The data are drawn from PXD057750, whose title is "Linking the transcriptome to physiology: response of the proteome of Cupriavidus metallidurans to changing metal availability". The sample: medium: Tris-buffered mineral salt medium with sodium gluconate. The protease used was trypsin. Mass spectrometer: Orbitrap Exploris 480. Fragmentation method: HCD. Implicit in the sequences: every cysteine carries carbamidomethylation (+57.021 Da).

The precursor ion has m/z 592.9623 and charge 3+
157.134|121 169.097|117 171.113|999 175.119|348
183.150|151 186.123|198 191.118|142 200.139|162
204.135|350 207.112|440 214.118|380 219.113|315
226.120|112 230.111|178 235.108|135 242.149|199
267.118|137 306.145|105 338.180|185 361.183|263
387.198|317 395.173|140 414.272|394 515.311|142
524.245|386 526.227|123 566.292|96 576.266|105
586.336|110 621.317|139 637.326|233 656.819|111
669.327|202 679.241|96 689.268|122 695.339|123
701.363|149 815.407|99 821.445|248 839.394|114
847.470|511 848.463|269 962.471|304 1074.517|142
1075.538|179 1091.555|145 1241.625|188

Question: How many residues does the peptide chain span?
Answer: The peptide has 15 residues.

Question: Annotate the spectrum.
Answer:
m/z 175.12: y1
m/z 186.12: a2
m/z 214.12: b2
m/z 387.20: y3
m/z 586.34: y5
m/z 701.36: y6
m/z 815.41: b7
m/z 839.39: y14++
m/z 962.47: b8
m/z 1075.54: y9

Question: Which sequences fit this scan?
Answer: VNINCTLFNDAKPDR
Reliability: 99%

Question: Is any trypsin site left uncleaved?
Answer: None present.

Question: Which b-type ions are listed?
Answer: b2, b7 and b8.

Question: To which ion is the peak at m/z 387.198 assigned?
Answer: The ion y3 accounts for m/z 387.198: the last 3 residues (PDR), charge 1+.